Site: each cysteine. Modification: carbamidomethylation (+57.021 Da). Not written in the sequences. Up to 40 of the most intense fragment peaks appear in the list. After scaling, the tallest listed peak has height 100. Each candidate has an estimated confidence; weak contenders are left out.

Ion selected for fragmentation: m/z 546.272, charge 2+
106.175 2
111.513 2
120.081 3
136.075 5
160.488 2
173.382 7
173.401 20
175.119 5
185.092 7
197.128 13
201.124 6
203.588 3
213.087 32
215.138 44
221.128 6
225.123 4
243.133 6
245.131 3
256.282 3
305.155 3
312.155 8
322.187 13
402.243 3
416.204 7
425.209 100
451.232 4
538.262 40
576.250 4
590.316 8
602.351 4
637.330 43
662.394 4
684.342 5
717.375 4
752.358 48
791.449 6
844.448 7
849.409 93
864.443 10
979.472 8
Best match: ELPDVSEFR - firm, 99%
Modifications: none
Cleavages seen: 7 of 8
Protein's organism: Ferrimicrobium acidiphilum
Ion assignments: 120.081 -> imm F | 175.119 -> y1 | 185.092 -> int(PD-CO) | 213.087 -> int(PD) | 215.138 -> a2 | 225.123 -> b2-H2O | 243.133 -> b2 | 312.155 -> int(PDV) | 322.187 -> y2 | 416.204 -> y7-H2O^2+ | 425.209 -> y7^2+ | 451.232 -> y3 | 538.262 -> y4 | 637.330 -> y5 | 752.358 -> y6 | 849.409 -> y7
Looks chimeric with: IDFDVEQVK, 2+, precursor 546.78. Ions: 602.351 -> y5 | 717.375 -> y6 | 864.443 -> y7 | 979.472 -> y8

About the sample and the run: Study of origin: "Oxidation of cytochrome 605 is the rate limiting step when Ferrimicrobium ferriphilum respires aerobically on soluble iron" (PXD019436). The material is from Ferrimicrobium acidiphilum DSM 19497. Sample details: run type: fraction series; strain: DSM 19497; material: cells; fraction: basic reverse phase fraction 06. Peptides were produced with trypsin as the protease. Fragment spectra were generated by HCD and measured on Orbitrap Fusion.